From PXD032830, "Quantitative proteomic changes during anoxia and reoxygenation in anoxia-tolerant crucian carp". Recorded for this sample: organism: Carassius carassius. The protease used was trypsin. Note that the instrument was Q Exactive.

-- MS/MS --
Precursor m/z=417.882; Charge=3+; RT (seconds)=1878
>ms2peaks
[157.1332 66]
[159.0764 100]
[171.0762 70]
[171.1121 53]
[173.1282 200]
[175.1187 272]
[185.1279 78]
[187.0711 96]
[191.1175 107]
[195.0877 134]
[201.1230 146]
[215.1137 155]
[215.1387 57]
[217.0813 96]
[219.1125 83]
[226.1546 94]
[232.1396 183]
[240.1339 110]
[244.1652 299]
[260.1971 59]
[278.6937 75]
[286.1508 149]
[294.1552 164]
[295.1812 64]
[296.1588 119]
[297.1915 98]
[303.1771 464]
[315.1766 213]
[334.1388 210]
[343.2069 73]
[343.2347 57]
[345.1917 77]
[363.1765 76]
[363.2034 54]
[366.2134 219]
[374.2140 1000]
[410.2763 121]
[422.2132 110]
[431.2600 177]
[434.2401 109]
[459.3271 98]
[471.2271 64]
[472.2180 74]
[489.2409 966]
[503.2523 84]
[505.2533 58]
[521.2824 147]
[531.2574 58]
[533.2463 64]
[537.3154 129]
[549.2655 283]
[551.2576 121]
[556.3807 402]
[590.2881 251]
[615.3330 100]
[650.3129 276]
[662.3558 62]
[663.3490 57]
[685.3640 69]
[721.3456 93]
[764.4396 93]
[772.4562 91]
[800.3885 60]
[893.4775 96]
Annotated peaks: y1 +R 175.1187; y2 +G 232.1396; y3 +A 303.1771; y4 +A 374.2140; y5 +D 489.2409; y6 +T 590.2881; b3 +SKF 363.2034; b4 +A 434.2401; b5 +D 549.2655; b6 +L 662.3558; y2-NH3 215.1137; y3-NH3 286.1508; y5-H2O 471.2271; y5-NH3 472.2180; y7-H2O 685.3640; y8-H2O 800.3885; b3-H2O 345.1917; b5-H2O 531.2574; int(AD-CO) 159.0764; int(AD) 187.0711; int(FA-CO) 191.1175; int(LT) 215.1387; int(TD) 217.0813; int(FA) 219.1125; int(FAD) 334.1388
Suggested sequence: SKFADLTDAAGR
Estimated confidence: 99%
Other possibilities: none
Matched intensity: 52% | Backbone bonds with an ion: 9 of 11 | Order not shown by the fragments: S1-F3